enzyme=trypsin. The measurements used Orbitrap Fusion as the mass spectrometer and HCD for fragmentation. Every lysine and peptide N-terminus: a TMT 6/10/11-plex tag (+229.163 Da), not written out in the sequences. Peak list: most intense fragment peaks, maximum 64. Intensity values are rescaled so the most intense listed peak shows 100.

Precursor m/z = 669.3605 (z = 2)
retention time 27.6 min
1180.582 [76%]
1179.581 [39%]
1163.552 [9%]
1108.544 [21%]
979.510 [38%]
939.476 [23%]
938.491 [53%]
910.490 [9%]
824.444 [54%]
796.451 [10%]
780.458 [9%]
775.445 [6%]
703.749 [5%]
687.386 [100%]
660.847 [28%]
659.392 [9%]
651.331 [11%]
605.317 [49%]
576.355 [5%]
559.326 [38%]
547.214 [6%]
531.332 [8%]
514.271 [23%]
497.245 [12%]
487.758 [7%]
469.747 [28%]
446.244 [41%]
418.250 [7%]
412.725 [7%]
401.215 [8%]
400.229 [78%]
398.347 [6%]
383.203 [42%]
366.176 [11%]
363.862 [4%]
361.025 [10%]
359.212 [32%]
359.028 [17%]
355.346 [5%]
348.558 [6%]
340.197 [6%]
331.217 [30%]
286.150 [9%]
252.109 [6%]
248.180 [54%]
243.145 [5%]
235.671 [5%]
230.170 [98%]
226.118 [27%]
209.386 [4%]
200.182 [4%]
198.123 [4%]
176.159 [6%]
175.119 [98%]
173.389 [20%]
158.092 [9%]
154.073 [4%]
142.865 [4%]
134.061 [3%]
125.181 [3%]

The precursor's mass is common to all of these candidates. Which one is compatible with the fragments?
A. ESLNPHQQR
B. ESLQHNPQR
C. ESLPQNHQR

Candidate B.

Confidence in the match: near certain
Interpreted peaks: 158.092 y1-NH3, 175.119 y1, 198.123 PQ-CO internal, 226.118 PQ internal, 230.170 cleaved tag, 252.109 HN internal, 286.150 y2-NH3, 331.217 a1, 359.212 b1, 383.203 y3-NH3, 400.229 y3, 412.725 b5^2, 418.250 a2, 446.244 b2, 469.747 b6^2, 497.245 y4-NH3, 514.271 y4, 531.332 a3, 559.326 b3, 651.331 y5, 659.392 a4, 660.847 parent-NH3^2, 687.386 b4, 796.451 a5, 824.444 b5, 910.490 a6, 938.491 b6, 979.510 y8